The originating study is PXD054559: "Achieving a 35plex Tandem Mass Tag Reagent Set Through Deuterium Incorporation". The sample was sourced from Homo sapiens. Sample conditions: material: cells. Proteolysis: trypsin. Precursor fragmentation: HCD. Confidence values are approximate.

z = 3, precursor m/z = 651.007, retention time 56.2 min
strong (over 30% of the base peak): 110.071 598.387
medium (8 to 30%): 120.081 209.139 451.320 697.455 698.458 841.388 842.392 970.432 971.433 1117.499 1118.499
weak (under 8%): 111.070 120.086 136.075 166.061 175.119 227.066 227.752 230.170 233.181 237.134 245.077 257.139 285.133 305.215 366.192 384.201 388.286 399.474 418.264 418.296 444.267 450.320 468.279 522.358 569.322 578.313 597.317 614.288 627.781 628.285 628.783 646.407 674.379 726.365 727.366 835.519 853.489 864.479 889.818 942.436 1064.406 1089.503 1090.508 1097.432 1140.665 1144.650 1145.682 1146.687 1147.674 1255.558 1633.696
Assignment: (+304.21)-YEEDEFHVFK(+304.21) (99%)
Modified residues: a TMTpro tag on the N-terminus and a TMTpro tag on K10; Elemental formula: C79[13C]14H133N15[15N]4O26; Calculated monoisotopic mass: 1950.0020 Da; Bonds covered: 9 of 9; Source protein: Tesmin (TESMIN, Q9Y4I5); Species: Homo sapiens
Fragment matches: immonium H 110.07 | y2 598.39 | immonium F 120.08 | y1 451.32 | b5 970.43 | b4 isotope 842.39 | b4 841.39 | y3 697.46 | b6 1117.50 | int. HV-CO 209.14 | intact tag 305.22 | int. FH 285.13 | b2 597.32 | int. HV 237.13 | b1 468.28 | b3 726.37 | a5 942.44 | a6 1089.50 | immonium Y 136.08 | int. ED 245.08 | int. FH-CO 257.14 | b7 2+ 627.78 | a2 569.32 | int. FHV 384.20 | int. ED-H2O 227.07